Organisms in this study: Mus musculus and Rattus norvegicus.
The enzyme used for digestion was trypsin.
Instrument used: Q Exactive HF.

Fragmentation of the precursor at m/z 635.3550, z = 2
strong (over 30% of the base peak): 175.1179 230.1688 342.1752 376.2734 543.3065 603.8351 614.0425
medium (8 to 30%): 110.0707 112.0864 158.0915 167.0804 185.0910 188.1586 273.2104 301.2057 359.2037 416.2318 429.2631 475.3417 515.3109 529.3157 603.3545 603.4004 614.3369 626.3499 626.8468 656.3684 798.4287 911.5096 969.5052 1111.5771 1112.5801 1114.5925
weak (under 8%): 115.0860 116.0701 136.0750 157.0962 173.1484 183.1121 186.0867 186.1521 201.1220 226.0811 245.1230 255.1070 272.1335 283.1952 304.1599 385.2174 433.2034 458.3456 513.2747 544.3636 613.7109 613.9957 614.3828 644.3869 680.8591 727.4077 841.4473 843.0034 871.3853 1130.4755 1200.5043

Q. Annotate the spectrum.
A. 230.17 [tag ion] | 342.18 [y3-NH3] | 543.31 [b3] | 175.12 [y1] | 301.21 [b1] | 614.34 [b4] | 429.26 [b2] | 273.21 [a1] | 911.51 [b7] | 158.09 [y1-NH3] | 626.85 [precursor-NH3++] | 656.37 [y6] | 359.20 [y3] | 515.31 [a3] | 798.43 [b6] | 969.51 [y9] | 626.35 [precursor-H2O++] | 112.09 [imm(R-NH3)] | 727.41 [y7] | 245.12 [y2-NH3] | 841.45 [y8]

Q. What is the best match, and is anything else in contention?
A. {"[+229.1629]-AQNAPSLPSR": "confident"}

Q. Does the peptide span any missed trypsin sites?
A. No site was missed.

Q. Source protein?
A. A-kinase anchor protein 2 (Akap2, Q5U301, Rattus norvegicus), residues 761 to 770 (shared; other genes: 2).

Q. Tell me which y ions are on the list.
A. y1, y3, y6, y7, y8 and y9.

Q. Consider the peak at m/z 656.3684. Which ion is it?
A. m/z 656.3684 represents y6, namely the last 6 residues (PSLPSR), charge 1+.